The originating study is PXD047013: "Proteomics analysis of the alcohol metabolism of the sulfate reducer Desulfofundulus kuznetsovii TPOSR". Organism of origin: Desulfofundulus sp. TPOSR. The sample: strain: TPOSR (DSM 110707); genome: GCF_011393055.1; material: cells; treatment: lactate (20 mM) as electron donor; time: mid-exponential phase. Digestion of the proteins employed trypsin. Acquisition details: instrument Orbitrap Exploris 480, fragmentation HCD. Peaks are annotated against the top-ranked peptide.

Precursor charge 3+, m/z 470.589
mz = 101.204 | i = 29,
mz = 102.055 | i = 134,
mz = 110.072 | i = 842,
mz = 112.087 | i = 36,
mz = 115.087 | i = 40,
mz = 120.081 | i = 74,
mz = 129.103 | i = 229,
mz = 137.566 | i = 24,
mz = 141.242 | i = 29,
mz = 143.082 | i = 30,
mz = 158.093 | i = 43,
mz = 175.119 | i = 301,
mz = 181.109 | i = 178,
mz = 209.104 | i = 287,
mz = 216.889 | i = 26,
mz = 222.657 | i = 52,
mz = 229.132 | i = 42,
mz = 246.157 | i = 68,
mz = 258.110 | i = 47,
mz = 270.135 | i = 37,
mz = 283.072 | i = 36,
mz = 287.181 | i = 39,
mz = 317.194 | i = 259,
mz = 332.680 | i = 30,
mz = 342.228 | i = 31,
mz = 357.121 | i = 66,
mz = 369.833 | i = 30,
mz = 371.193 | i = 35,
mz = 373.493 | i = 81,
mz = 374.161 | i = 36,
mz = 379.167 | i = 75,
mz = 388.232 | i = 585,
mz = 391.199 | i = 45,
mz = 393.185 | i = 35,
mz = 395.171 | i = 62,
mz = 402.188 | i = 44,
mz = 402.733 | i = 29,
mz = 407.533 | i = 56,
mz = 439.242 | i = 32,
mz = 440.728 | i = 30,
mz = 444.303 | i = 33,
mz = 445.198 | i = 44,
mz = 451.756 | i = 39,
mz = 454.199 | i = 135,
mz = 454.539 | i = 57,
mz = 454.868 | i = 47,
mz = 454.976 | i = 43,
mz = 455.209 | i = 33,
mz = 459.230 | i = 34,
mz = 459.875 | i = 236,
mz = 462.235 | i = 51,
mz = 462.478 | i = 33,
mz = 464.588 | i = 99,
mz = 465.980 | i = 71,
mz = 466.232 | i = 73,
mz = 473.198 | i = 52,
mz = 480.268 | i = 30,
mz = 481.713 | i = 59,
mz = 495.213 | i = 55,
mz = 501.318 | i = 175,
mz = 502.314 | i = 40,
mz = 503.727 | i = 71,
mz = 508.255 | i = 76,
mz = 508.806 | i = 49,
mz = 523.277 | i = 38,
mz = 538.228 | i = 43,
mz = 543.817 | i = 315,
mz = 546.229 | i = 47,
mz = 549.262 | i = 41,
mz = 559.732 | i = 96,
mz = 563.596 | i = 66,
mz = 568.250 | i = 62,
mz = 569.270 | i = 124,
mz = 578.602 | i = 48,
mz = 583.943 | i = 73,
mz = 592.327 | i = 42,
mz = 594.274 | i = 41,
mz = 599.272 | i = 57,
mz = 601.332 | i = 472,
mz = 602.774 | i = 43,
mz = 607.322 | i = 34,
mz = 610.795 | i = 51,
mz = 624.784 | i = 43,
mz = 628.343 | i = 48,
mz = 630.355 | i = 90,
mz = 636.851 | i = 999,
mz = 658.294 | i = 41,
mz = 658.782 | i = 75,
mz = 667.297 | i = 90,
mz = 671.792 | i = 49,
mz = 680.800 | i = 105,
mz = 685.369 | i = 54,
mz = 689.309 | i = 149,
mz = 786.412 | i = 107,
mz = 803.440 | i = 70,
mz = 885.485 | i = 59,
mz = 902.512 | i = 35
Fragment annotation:
| m/z | ion |
|---|---|
| 102.055 | immonium E |
| 110.072 | immonium H |
| 112.087 | immonium R-NH3 |
| 158.093 | y1-NH3 |
| 175.119 | y1 |
| 181.109 | a2 |
| 209.104 | b2 |
| 222.657 | y3^2 |
| 258.110 | int. ADA |
| 287.181 | y4^2 |
| 371.193 | int. ADAI |
| 395.171 | b4 |
| 444.303 | y3 |
| 451.756 | y7^2 |
| 464.588 | prec-H2O^3 |
| 508.255 | b5 |
| 543.817 | y9^2 |
| 592.327 | y10-H2O^2 |
| 601.332 | y10^2 |
| 607.322 | b6 |
| 628.343 | y11-NH3^2 |
| 636.851 | y11^2 |
| 685.369 | y5-NH3 |
| 786.412 | y6-NH3 |
| 803.440 | y6 |
| 885.485 | y7-NH3 |
| 902.512 | y7 |
Leading candidate: HADAIVTEEIRR
Conf.: 0.99
Calculated monoisotopic mass: 1408.7423 Da | Explained intensity: 48% | Backbone bonds with an ion: 9 of 11 | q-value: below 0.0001 | Order not shown by the fragments: T7-E8, I10-R11